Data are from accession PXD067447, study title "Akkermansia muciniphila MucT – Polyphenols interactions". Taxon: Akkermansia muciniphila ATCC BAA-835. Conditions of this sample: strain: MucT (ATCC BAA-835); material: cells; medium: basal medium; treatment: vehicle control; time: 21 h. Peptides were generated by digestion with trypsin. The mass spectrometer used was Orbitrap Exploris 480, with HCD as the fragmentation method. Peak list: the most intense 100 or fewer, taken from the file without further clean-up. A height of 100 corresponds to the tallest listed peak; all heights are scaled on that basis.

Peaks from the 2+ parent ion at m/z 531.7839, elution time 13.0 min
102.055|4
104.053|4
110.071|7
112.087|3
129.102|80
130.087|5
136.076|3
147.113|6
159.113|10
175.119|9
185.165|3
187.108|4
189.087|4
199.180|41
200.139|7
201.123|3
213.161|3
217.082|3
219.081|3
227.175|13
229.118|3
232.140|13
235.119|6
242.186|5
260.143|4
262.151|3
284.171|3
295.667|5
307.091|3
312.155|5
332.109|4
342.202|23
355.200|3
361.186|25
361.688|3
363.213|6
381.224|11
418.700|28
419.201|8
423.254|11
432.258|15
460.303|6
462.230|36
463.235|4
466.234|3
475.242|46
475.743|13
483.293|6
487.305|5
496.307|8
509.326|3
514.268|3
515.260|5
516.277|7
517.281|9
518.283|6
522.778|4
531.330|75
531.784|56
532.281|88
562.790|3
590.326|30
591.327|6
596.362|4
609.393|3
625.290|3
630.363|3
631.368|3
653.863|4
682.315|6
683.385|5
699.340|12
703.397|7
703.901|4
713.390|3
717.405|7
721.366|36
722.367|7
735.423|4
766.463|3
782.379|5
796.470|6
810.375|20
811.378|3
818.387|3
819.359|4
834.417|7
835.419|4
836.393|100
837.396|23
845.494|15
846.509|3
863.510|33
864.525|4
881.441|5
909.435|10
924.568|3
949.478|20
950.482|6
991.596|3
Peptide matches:
1. ILDMKTEGR (very high, 99%)
PTMs: none
Molecular formula: C44H79N13O15S
Mass error: -0.6 ppm
Backbone bonds with an ion: 8 of 8
Neutral mass: 1061.553 Da
Order not fixed by the main ion series: none
Explained peaks: y1 = 175.119 | y2 = 232.140 | y3 = 361.186 | y4 = 462.230 | y5 = 590.326 | y5++ = 295.667 | y6 = 721.366 | y7 = 836.393 | y7++ = 418.700 | y8 = 949.478 | y8++ = 475.242 | b2 = 227.175 | b3 = 342.202 | y7-H2O = 818.387 | y7-NH3 = 819.359 | y8-H2O++ = 466.234 | a2 = 199.180 | precursor-H2O++ = 522.778 | precursor++ = 531.784 | internal-LD-CO = 201.123 | internal-LD = 229.118 | internal-MK = 260.143 | E immonium = 102.055 | M immonium = 104.053 | R-NH3 immonium = 112.087 | y7++ 13C = 419.201 | y4 13C = 463.235 | y8++ 13C = 475.743 | y5 13C = 591.327 | y6 13C = 722.367 | y7 13C = 837.396 | y8 13C = 950.482